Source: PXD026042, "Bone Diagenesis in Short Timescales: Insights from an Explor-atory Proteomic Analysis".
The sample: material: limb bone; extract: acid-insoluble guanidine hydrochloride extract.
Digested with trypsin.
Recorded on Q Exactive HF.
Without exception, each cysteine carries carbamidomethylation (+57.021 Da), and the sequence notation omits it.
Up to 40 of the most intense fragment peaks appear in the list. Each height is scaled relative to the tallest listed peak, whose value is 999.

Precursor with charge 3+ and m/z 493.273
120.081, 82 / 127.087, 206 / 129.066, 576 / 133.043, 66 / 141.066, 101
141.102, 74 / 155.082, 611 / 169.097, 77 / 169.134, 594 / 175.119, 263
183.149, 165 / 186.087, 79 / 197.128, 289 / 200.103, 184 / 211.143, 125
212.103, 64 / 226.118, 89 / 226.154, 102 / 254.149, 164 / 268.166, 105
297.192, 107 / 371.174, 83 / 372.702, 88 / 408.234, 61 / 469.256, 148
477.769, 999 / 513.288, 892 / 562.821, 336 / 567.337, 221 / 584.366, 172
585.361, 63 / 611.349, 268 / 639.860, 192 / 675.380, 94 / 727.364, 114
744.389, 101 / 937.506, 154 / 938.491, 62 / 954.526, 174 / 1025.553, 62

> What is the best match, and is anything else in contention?
GAAGPVAPLCPGRVR
Confidence: 99%
Next best: none

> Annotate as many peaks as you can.
127.09 [int. GP-CO], 129.07 [b2], 133.04 [immonium C(cam)], 141.10 [int. AP-CO], 155.08 [int. GP], 169.10 [int. AP], 169.13 [int. PV-CO], 175.12 [y1], 183.15 [int. PL-CO], 197.13 [int. PV], 200.10 [b3], 211.14 [int. PL], 226.12 [int. AGP], 254.15 [int. GPV], 268.17 [int. PVA], 371.17 [int. PLC], 372.70 [y6++], 469.26 [y8-NH3++], 477.77 [y8++], 513.29 [y9++], 562.82 [y10++], 567.34 [y5-NH3], 584.37 [y5], 611.35 [y11++], 639.86 [y12++], 675.38 [y13++], 727.36 [y6-NH3], 744.39 [y6], 937.51 [y8-NH3], 954.53 [y8]

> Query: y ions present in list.
y1, y5, y6, y8, y9, y10, y11, y12 and y13.